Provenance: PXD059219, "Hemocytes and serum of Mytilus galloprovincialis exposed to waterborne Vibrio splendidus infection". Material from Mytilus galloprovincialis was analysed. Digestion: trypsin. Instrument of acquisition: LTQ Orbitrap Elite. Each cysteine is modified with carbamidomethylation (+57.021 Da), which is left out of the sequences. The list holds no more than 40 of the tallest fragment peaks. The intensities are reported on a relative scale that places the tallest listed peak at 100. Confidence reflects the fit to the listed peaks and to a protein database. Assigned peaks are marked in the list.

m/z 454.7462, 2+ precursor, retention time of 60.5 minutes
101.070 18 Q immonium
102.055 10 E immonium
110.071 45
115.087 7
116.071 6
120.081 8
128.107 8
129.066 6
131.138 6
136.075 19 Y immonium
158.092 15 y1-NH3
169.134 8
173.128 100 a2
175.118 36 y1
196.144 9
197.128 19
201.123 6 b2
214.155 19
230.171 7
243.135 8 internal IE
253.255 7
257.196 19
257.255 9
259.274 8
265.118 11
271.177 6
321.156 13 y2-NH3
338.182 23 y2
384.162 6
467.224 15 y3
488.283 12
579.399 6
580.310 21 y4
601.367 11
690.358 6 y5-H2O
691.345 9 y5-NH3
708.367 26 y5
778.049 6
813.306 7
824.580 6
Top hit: TVQIEYR, high, 99%
Mods: none; Theoretical neutral mass: 907.4763 Da; Precursor error: +1.7 ppm; Share of listed intensity explained: 56%; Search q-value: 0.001; Protein match: GMP reductase (MGAL_10B091823, A0A8B6FDS0); Residues: 308-314; Measured neutral mass: 907.478 Da; Stretches of unproven order: T1-V2